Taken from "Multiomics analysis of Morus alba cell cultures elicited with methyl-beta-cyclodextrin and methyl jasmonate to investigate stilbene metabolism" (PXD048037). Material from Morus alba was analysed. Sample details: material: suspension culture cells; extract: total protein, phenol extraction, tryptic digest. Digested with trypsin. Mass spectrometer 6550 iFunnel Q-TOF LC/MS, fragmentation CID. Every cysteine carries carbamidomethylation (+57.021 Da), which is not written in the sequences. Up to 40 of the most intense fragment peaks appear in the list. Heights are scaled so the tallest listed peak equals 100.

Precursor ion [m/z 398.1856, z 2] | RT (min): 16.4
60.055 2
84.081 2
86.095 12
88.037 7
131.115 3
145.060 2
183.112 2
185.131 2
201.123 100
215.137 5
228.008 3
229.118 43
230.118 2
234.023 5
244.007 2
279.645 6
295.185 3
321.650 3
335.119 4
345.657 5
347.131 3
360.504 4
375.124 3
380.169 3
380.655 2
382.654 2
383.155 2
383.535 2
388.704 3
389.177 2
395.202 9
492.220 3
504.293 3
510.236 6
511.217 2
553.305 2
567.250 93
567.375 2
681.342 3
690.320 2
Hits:
1) DLGDGYR	moderate, 75%
2) other	very low, 25%
Annotation: 86.095 -> imm. L/I | 201.123 -> a2 | 229.118 -> b2 | 383.155 -> b4-H2O | 389.177 -> p-H2O(2+) | 395.202 -> y3 | 492.220 -> y4-H2O | 510.236 -> y4 | 567.250 -> y5